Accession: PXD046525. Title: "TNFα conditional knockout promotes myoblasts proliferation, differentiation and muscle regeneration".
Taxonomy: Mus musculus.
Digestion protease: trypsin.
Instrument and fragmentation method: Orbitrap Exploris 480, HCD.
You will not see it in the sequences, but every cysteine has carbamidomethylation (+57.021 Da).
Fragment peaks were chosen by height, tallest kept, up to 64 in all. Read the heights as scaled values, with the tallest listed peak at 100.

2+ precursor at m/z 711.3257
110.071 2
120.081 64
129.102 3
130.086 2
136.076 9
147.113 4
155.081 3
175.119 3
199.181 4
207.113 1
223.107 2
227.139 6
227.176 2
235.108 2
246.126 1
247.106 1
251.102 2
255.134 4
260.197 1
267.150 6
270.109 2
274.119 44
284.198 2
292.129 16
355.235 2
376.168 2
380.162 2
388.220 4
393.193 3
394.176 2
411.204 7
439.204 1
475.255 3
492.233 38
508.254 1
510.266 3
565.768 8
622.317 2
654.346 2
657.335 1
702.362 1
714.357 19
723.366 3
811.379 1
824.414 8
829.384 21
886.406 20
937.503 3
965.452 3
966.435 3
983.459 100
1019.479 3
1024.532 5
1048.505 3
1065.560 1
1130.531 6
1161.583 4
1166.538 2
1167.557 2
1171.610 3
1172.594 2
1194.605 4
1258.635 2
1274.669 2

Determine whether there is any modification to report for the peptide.
Reportable modification: yes; deamidation on N7.

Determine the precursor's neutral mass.
Computed: 1420.637 Da. Method: (m/z − 1.00728) × 2.

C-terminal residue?
It is arginine (R).

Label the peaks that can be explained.
y_1 +R 175.119, y_4 +ATY 510.266, y_5 +F 657.335, y_6 +G 714.357, y_7 +N[+0.9840] 829.384, y_8 +G 886.406, y_9 +P 983.459, y_9(2+) 492.233, y_10 +F 1130.531, y_10(2+) 565.768, b_3 +GSF 292.129, y_7-H2O 811.379, y_9-H2O 965.452, y_9-NH3 966.435, b_3-H2O 274.119, int PG 155.081, int SF-CO 207.113, int SF 235.108, int PGN[+0.9840] 270.109, imm(F) 120.081, imm(Y) 136.076

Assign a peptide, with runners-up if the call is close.
1) GSFFPGN[+0.9840]GFATYR (99%)

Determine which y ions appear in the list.
y1, y4, y5, y6, y7, y8, y9 and y10.

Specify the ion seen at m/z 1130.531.
m/z 1130.531 is due to y_10, that is, the last 10 residues (FPGNGFATYR), charge 1+.

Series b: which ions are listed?
b3.

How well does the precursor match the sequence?
The calculated m/z equals 711.3279; accordingly, the error equals -3.0 ppm.